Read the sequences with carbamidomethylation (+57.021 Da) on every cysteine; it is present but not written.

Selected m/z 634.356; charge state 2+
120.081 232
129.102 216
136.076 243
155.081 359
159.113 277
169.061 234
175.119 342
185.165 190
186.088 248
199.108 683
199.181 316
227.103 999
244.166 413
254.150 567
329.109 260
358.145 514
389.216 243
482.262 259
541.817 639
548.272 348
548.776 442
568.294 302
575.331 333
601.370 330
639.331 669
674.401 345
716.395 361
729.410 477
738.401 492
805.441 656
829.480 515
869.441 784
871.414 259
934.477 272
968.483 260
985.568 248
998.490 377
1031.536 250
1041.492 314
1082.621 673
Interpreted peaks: y3+ at 389.216 | y5+ at 601.370 | y6+ at 716.395 | y7+ at 829.480 | y9+ at 985.568 | y10+ at 1082.621 | y10++ at 541.817 | b2+ at 186.088 | y1-H2O+ at 129.102 | b2-NH3+ at 169.061 | int PGV at 254.150 | int PGVLD at 482.262
Match: GQPGVLDVLNQK
Confidence: 99%
Formula: C55H94N16O18; Calculated monoisotopic mass: 1266.6932 Da; Explained intensity: 28%; Bonds covered: 6 of 11; From protein: Cell division protein FtsX (ftsX, P9WG19); Protein's organism: Mycobacterium tuberculosis; Precursor neutral mass: 1266.697 Da; Order not shown by the fragments: G1-Q2, G4-V5, V8-L9, N10-K12
Probable co-eluting peptide: ATPEMVAFM[+15.9949]VR (2+), giving y1+ at 175.119 | y4+ at 568.294 | y5+ at 639.331 | y6+ at 738.401 | y7+ at 869.441 | y8+ at 998.490

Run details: The analysed material came from Mycobacterium tuberculosis H37Rv. Digestion was done with trypsin. Instrument for these spectra: Orbitrap Eclipse.